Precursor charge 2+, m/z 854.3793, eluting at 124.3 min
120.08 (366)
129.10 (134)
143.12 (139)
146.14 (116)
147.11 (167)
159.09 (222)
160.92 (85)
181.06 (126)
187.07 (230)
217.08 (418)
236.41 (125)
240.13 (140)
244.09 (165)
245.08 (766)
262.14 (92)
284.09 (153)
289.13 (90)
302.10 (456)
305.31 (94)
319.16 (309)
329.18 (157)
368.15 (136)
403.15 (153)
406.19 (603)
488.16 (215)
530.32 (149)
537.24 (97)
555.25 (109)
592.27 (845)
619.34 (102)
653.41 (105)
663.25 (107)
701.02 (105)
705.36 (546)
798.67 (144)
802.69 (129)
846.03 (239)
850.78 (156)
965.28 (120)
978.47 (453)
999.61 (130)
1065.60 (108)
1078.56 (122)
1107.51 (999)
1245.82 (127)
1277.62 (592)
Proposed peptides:
1. DEGEGIESWLWSGDK 0.99
Mods: none
Elemental formula: C75H106N18O28
Calculated monoisotopic mass: 1706.7424 Da
Precursor mass error: +1.0 ppm
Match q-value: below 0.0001
Protein: G-protein coupled receptor-associated sorting protein 1 (Gprasp1, Q920R4)
Location: 894-908
Observed mass: 1706.744 Da
Order not fixed by the main ion series: D1-E2, S8-W9
Labelled peaks:
mz,ion
129.10,y1-H2O
147.11,y1
159.09,imm. W
187.07,internal EG
217.08,a2
244.09,internal GEG
245.08,b2
262.14,y2
284.09,b3-H2O
302.10,b3
319.16,y3
406.19,y4
488.16,b5
592.27,y5
705.36,y6
978.47,y8
1107.51,y9
1277.62,y11

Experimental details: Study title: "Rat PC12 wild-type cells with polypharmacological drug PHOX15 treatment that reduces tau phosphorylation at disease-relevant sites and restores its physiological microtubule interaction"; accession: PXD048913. Species: Rattus norvegicus. The protein sample was treated with trypsin for digestion. The spectra were recorded on Q Exactive.